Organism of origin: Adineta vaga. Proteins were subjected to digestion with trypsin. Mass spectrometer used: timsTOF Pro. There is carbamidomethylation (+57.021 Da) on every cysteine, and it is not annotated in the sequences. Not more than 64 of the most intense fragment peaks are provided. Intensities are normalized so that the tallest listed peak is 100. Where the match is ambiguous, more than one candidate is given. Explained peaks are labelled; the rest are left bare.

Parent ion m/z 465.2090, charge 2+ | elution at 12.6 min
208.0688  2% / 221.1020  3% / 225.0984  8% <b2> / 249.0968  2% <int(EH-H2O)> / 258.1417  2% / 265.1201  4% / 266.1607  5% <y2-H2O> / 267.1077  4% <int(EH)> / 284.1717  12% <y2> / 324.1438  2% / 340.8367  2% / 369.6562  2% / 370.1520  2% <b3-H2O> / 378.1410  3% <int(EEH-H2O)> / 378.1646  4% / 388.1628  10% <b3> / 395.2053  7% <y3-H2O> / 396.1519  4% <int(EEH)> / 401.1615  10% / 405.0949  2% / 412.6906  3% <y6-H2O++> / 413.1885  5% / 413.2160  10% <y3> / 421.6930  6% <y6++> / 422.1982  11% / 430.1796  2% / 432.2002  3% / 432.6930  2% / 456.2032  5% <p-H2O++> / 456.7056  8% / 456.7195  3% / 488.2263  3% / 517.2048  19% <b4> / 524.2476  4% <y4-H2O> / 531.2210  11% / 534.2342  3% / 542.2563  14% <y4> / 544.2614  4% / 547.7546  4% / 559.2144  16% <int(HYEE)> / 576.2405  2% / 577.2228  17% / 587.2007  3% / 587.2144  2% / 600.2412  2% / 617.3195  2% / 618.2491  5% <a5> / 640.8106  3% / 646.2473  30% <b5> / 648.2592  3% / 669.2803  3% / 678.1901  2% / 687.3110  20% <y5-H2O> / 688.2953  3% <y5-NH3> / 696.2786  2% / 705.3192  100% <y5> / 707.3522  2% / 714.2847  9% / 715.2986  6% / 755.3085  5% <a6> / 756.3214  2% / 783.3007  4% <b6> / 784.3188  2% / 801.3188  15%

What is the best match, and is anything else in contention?
SHYEEHK (99%)

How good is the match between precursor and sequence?
The calculated m/z is 465.2092, so the error is -0.5 ppm.

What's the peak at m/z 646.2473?
m/z 646.2473: b5, the first 5 residues (SHYEE), charge 1+.

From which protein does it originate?
nucleoside-diphosphate kinase (EDS130_LOCUS21380, A0A814QZS5, Adineta ricciae), residues 644 to 650 (shared; other genes: 6).